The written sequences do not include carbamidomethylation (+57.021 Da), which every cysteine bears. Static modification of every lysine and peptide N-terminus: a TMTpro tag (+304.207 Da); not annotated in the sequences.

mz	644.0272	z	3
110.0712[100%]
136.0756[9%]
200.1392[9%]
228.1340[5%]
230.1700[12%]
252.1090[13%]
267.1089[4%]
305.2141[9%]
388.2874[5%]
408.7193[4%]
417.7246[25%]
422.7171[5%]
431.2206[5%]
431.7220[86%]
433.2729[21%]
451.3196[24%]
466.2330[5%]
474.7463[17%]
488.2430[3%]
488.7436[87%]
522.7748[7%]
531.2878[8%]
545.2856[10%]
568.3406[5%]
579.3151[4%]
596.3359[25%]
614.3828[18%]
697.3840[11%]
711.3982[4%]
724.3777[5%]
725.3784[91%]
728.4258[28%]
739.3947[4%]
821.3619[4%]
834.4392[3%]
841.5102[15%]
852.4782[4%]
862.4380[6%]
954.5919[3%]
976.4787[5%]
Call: QYEHNIINYK - 99%
Modified residues: only the fixed ones; Calculated mass: 1929.0605 Da; Matched intensity: 85%; Bonds covered: 9 of 9; Organism: Homo sapiens; Measured neutral mass: 1929.060 Da
Explained peaks: 110.0712 imm. H; 136.0756 imm. Y; 200.1392 internal-NI-28; 228.1340 internal-NI; 252.1090 internal-HN; 267.1089 internal-EH; 305.2141 cleaved tag; 422.7171 b(4)-18^2; 431.7220 b(4)^2; 433.2729 b(1); 451.3196 y(1); 488.7436 b(5)^2; 545.2856 b(6)^2; 568.3406 a(2); 579.3151 b(2)-17; 596.3359 b(2); 614.3828 y(2); 697.3840 a(3); 711.3982 y(3)-17; 725.3784 b(3); 728.4258 y(3); 834.4392 a(4); 841.5102 y(4); 862.4380 b(4); 954.5919 y(5); 976.4787 b(5)

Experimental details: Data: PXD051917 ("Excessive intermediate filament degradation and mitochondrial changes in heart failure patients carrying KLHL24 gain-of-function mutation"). The analysed material came from Homo sapiens. The peptides result from digestion with trypsin. Note that the data were acquired on Orbitrap Exploris 480 with HCD fragmentation.